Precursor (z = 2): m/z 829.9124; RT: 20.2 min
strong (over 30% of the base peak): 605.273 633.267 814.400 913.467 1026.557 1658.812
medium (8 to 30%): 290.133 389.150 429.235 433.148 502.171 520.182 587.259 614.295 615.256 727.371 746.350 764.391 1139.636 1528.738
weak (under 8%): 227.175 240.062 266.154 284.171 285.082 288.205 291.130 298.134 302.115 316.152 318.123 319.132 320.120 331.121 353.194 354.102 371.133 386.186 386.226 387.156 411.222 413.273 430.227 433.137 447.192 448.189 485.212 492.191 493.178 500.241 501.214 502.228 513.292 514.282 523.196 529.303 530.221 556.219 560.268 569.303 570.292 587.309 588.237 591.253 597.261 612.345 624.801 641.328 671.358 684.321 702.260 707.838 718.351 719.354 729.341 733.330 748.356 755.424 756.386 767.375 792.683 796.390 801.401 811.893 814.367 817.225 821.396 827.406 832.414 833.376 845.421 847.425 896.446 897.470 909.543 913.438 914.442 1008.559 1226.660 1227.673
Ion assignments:
* 227.175 = internal LI
* 284.171 = y2
* 290.133 = a2
* 318.123 = b2
* 331.121 = internal NDT
* 413.273 = internal SLIV
* 429.235 = internal DSLI
* 433.148 = b3
* 492.191 = a4
* 500.241 = y4
* 502.171 = b4-H2O
* 502.228 = internal WDSL
* 520.182 = b4
* 597.261 = y5-NH3
* 605.273 = a5
* 614.295 = y5
* 615.256 = b5-H2O
* 633.267 = b5
* 671.358 = y12²⁺
* 718.351 = a6
* 727.371 = y6
* 746.350 = b6
* 764.391 = y13²⁺
* 796.390 = y7-H2O
* 814.400 = y7
* 821.396 = p-NH3²⁺
* 827.406 = b7-H2O
* 845.421 = b7
* 896.446 = y8-NH3
* 913.467 = y8
* 914.442 = b8-H2O
* 1026.557 = y9
* 1139.636 = y10
* 1226.660 = y11
* 1658.812 = p
Best hit: MWDSLIVSINDTHK [0.99]
Modified residues: none
Theoretical neutral mass: 1657.8134 Da
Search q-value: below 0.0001
From protein: Uncharacterized protein YDR476C (YDR476C, Q03362)
Protein's organism: Saccharomyces cerevisiae
Residues whose order the peaks leave open: D11-T12, H13-K14

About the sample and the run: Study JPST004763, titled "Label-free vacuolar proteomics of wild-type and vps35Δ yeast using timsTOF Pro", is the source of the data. The biological material was derived from Saccharomyces cerevisiae. Conditions of this sample: strain: BY4741; material: isolated vacuoles; genotype: vps35 deletion; time: stationary phase. Proteolytic enzyme: trypsin. MS instrument: timsTOF Pro.